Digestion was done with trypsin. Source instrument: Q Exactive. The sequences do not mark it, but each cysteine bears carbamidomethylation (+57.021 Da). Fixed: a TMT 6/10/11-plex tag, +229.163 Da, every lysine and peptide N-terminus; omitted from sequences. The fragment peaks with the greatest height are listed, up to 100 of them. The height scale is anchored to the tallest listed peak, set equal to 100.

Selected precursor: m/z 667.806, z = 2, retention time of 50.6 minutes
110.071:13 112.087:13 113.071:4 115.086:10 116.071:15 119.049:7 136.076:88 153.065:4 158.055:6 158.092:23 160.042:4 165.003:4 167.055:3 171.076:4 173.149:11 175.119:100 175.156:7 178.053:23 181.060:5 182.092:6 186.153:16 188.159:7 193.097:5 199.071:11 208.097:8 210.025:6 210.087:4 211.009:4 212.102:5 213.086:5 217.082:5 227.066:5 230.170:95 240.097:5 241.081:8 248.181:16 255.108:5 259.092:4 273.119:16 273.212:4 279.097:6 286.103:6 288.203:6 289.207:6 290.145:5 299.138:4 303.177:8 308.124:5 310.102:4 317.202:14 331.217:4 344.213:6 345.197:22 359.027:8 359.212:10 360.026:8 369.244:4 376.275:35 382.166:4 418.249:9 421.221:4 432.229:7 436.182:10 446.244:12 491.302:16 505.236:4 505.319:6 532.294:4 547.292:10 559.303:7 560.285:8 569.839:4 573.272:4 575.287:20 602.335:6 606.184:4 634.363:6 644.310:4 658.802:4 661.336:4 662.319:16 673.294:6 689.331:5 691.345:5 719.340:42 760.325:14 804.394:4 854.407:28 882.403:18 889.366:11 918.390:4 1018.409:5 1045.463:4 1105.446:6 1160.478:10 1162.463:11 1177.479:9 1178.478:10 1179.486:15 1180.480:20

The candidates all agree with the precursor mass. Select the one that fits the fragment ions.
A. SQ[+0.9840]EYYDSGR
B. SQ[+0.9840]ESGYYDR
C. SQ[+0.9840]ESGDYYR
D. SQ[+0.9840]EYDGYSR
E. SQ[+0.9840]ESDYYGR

Best fit: B
Matches (b and y ions) = 9 for A, 13 for B, 11 for C, 9 for D and 10 for E.

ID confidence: high, 99%
Annotation:
  112.087 immonium R-NH3
  136.076 immonium Y
  158.092 y1-NH3
  175.119 y1
  230.170 whole tag
  273.119 y2-NH3
  289.207 a1
  290.145 y2
  308.124 internal SGY
  317.202 b1
  418.249 a2
  436.182 y3-NH3
  446.244 b2
  547.292 a3
  575.287 b3
  644.310 b4-H2O
  658.802 parent-H2O++
  662.319 b4
  673.294 y5
  691.345 a5
  719.340 b5
  760.325 y6
  854.407 a6
  882.403 b6
  889.366 y7
  1018.409 y8
  1045.463 b7